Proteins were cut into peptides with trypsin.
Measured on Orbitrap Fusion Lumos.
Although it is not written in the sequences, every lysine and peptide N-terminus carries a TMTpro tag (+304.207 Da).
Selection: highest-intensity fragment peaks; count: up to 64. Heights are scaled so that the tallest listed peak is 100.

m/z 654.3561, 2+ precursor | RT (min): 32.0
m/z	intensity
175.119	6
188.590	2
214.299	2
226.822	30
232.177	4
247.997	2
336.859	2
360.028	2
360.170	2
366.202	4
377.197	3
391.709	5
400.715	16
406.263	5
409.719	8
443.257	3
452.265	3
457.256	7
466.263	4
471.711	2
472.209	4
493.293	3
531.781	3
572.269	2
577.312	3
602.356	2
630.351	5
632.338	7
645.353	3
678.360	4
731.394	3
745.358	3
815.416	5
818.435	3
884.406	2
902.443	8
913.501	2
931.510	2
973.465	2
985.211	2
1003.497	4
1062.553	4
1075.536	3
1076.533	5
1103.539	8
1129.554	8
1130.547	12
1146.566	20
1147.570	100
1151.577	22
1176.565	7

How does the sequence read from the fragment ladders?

The precursor m/z of 654.3561 at charge 2+ translates to a neutral mass of 1306.698 Da.

y ladder (C-terminus first), start = water + proton (19.018):
y1 175.119: +156.101 = R
y3 377.197: +202.078 = possibly A + M, or C + V, or D + S, or T + T
y5 577.312: +200.115 = possibly L/I + S, or T + V
y6 678.360: +101.048 = T
y7 815.416: +137.056 = H
y8 902.443: +87.027 = S
Last y ion to MH+: 405.26 = T with the terminal +304.21

b ions read from the N-terminal end; the starting point is a proton (1.007):
b1 406.263: +405.256 = T with the terminal +304.21
b2 493.293: +87.030 = S
b3 630.351: +137.058 = H
b4 731.394: +101.043 = T
b5 818.435: +87.041 = S
b6 931.510: +113.075 = L/I
b7 1062.553: +131.043 = M
From the final b ion to the full peptide (MH+, water subtracted): 227.14 = possibly A + R, or L/I + N, or Q + V

The complement of y 175.119 lies 71.04 from b 1062.553: A

Peptide matched to the spectrum: TSHTSIMAR, computed mass 1306.699 Da. The ladders do not distinguish L from I.

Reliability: 0.99
Peak annotations: y1 (175.119) | y3-NH3 (360.170) | b4^2+ (366.202) | y3 (377.197) | b5-H2O^2+ (400.715) | b1 (406.263) | b5^2+ (409.719) | b6-H2O^2+ (457.256) | b6^2+ (466.263) | b2 (493.293) | b7^2+ (531.781) | y5 (577.312) | a3 (602.356) | b3 (630.351) | precursor-H2O^2+ (645.353) | y6 (678.360) | b4 (731.394) | y7 (815.416) | b5 (818.435) | y8 (902.443) | b6-H2O (913.501) | b6 (931.510) | b7 (1062.553)